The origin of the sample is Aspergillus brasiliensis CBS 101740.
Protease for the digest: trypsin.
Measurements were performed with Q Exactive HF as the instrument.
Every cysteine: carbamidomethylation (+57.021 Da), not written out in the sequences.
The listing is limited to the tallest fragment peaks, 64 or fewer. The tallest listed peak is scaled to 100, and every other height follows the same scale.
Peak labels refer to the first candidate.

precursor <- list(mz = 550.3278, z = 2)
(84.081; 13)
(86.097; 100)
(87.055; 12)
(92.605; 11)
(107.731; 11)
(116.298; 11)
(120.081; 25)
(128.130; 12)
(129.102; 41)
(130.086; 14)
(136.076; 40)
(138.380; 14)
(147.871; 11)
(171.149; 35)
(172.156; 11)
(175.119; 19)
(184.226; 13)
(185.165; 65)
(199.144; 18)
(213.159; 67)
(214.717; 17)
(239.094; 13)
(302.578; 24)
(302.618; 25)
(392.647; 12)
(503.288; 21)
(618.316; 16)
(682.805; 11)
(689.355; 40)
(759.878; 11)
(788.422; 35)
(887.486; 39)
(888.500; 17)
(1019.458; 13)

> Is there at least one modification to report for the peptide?
No.

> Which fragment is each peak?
{"imm L/I": 86.097, "internal VV-CO": 171.149, "y1": 175.119, "a2": 185.165, "internal VV": 199.144, "b2": 213.159, "y5": 503.288, "y6": 618.316, "y7": 689.355, "y8": 788.422, "y9": 887.486}

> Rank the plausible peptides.
LVVVADLGGTR (confidence 0.99)

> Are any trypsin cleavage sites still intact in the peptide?
Missed cleavages: none.

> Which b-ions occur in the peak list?
b2.